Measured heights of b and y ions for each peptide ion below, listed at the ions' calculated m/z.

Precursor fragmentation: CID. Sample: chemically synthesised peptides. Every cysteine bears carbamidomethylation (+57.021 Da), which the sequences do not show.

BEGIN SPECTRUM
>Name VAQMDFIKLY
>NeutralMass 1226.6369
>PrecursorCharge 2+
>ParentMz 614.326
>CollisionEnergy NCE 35
# mz	Rel. Int.	annotation
182.081	22	y1
295.165	32	y2
299.171	8	b3
342.210	3	y5²⁺
423.260	36	y3
430.212	3	b4
465.244	3	y7²⁺
467.247	32	b8²⁺
523.789	100	b9²⁺
529.273	36	y8²⁺
536.344	15	y4
545.239	14	b5
564.792	12	y9²⁺
683.413	10	y5
692.307	7	b6
798.440	10	y6
805.391	37	b7
929.480	15	y7
933.486	36	b8
1046.570	68	b9
1057.539	7	y8
END SPECTRUM

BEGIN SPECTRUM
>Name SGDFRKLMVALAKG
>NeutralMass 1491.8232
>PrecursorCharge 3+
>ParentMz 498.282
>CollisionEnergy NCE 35
# mz	Rel. Int.	annotation
145.061	2	b2
194.631	1	y4²⁺
204.134	14	y2
230.150	1	y5²⁺
260.088	16	b3
275.171	12	y3
279.684	4	y6²⁺
282.132	2	b5²⁺
345.204	4	y7²⁺
346.180	4	b6²⁺
388.255	37	y4
401.746	4	y8²⁺
402.722	54	b7²⁺
407.156	8	b4
459.293	87	y5
465.794	14	y9²⁺
468.242	58	b8²⁺
517.776	46	b9²⁺
543.844	5	y10²⁺
553.295	51	b10²⁺
558.361	65	y6
563.257	11	b5
609.837	27	b11²⁺
617.379	67	y11²⁺
645.355	100	b12²⁺
674.892	37	y12²⁺
689.401	44	y7
691.352	39	b6
703.403	16	y13²⁺
709.403	3	b13²⁺
802.486	6	y8
804.436	15	b7
935.477	7	b8
1034.545	3	b9
1105.582	4	b10
END SPECTRUM

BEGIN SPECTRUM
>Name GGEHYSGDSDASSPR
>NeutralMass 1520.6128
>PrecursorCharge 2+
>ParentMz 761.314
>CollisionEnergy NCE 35
# mz	Rel. Int.	annotation
272.172	3	y2
359.204	4	y3
381.152	16	b4
446.236	4	y4
517.273	39	y5
544.215	37	b5
631.247	22	b6
632.300	7	y6
639.771	48	y12²⁺
688.269	4	b7
704.292	3	y13²⁺
719.332	32	y7
732.803	2	y14²⁺
803.295	20	b8
834.359	7	y8
890.328	2	b9
891.380	34	y9
978.412	100	y10
1005.354	24	b10
1076.392	4	b11
1141.476	55	y11
1163.424	5	b12
1250.456	4	b13
1278.535	2	y12
END SPECTRUM

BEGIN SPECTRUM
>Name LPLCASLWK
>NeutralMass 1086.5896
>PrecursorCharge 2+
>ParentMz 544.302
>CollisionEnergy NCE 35
# mz	Rel. Int.	annotation
211.144	4	b2
324.228	2	b3
333.192	3	y2
439.234	6	y7²⁺
446.276	1	y3
484.259	2	b4
487.760	100	y8²⁺
533.308	3	y4
604.345	6	y5
642.328	1	b6
755.412	2	b7
764.376	15	y6
877.460	19	y7
941.491	3	b8
974.513	6	y8
END SPECTRUM

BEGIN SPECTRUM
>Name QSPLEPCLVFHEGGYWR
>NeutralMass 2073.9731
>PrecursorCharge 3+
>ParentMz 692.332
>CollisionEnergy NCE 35
# mz	Rel. Int.	annotation
216.098	1	b2
452.707	3	y7²⁺
526.241	5	y8²⁺
555.277	1	b5
575.775	2	y9²⁺
638.305	6	y5
712.332	1	y11²⁺
760.859	86	y12²⁺
767.347	5	y6
825.380	13	y13²⁺
881.922	2	y14²⁺
904.406	3	y7
930.448	100	y15²⁺
1051.474	4	y8
END SPECTRUM

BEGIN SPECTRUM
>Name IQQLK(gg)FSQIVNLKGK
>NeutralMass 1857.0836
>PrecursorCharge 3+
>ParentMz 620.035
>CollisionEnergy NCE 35
# mz	Rel. Int.	annotation
204.134	3	y2
242.150	14	b2
329.716	1	y6²⁺
332.229	2	y3
363.219	1	b5²⁺
370.208	7	b3
386.258	1	y7²⁺
445.313	4	y4
450.287	2	y8²⁺
480.269	2	b7²⁺
483.293	6	b4
493.803	7	y9²⁺
544.298	6	b8²⁺
559.356	13	y5
567.338	10	y10²⁺
600.840	20	b9²⁺
650.375	3	b10²⁺
658.425	22	y6
688.406	15	y11²⁺
707.396	2	b11²⁺
725.430	7	b5
744.948	23	y12²⁺
763.938	3	b12²⁺
771.509	12	y7
808.978	100	y13²⁺
827.986	3	b13²⁺
856.496	4	b14²⁺
872.499	13	b6
899.567	3	y8
959.531	2	b7
986.599	2	y9
1087.589	1	b8
1133.668	2	y10
END SPECTRUM

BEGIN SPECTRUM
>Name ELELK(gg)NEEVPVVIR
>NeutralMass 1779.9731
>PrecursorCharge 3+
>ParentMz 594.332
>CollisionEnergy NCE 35
# mz	Rel. Int.	annotation
243.134	3	b2
243.674	3	y4²⁺
288.203	1	y2
292.200	53	y5²⁺
341.734	5	y6²⁺
372.177	2	b3
387.271	11	y3
470.777	1	y8²⁺
485.261	3	b4
486.340	10	y4
527.798	7	y9²⁺
550.267	4	b8²⁺
583.393	100	y5
648.867	6	y10²⁺
682.461	8	y6
697.862	2	b11²⁺
705.409	6	y11²⁺
727.398	3	b5
747.396	1	b12²⁺
769.930	15	y12²⁺
811.504	5	y7
1099.527	2	b8
1198.595	7	b9
END SPECTRUM

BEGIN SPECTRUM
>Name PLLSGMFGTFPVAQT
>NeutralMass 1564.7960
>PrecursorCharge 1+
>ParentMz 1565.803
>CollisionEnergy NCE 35
# mz	Rel. Int.	annotation
515.282	29	y5
599.322	12	b6
662.351	29	y6
746.391	29	b7
763.398	7	y7
803.412	29	b8
820.420	29	y8
904.460	29	b9
967.488	24	y9
1051.528	100	b10
1098.529	10	y10
1148.581	2	b11
1155.550	7	y11
1242.582	7	y12
1247.649	34	b12
1318.686	27	b13
1355.666	2	y13
1446.745	22	b14
1468.750	7	y14
END SPECTRUM

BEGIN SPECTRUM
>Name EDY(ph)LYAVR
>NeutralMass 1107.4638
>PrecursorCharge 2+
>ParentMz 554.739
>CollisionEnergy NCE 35
# mz	Rel. Int.	annotation
175.119	17	y1
274.187	28	y2
345.224	100	y3
432.704	3	y6²⁺
488.106	2	b3
490.218	2	y7²⁺
508.288	56	y4
601.191	2	b4
621.372	10	y5
764.254	3	b5
835.291	2	b6
864.402	6	y6
934.359	4	b7
END SPECTRUM

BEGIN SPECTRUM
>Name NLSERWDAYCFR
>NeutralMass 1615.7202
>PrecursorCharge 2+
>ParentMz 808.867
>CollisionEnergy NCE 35
# mz	Rel. Int.	annotation
322.187	3	y2
482.218	3	y3
587.267	33	y8²⁺
600.310	8	b5
645.281	6	y4
651.788	3	y9²⁺
695.304	9	y10²⁺
716.318	100	y5
751.846	5	y11²⁺
786.389	17	b6
831.345	9	y6
901.416	80	b7
972.453	6	b8
1017.425	23	y7
1135.517	11	b9
1295.547	5	b10
1442.616	6	b11
END SPECTRUM

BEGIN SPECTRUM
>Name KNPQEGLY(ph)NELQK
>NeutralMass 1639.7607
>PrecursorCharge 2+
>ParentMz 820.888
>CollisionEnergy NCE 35
# mz	Rel. Int.	annotation
243.145	3	b2
275.171	3	y2
340.198	3	b3
388.255	7	y3
468.257	4	b4
505.721	1	b8²⁺
517.298	4	y4
562.742	4	b9²⁺
597.299	18	b5
627.264	8	b10²⁺
631.341	11	y5
651.292	8	y10²⁺
654.321	2	b6
683.806	4	b11²⁺
699.819	100	y11²⁺
747.835	9	b12²⁺
756.840	43	y12²⁺
767.405	10	b7
874.371	21	y6
987.455	6	y7
1010.434	5	b8
1044.476	59	y8
1124.477	6	b9
1173.519	10	y9
1253.520	11	b10
1301.577	3	y10
1366.604	17	b11
1398.630	58	y11
1494.662	9	b12
1512.673	4	y12
END SPECTRUM

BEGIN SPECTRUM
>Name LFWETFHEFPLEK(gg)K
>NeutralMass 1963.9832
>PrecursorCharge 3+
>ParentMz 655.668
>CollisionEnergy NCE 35
# mz	Rel. Int.	annotation
261.160	5	b2
364.719	6	y5²⁺
389.251	2	y2
518.293	2	y3
571.304	1	y8²⁺
576.282	1	b4
619.287	4	b9²⁺
631.377	2	y4
644.838	1	y9²⁺
695.362	6	y10²⁺
728.430	12	y5
759.883	10	y11²⁺
852.923	100	y12²⁺
926.457	5	y13²⁺
1237.568	3	b9
END SPECTRUM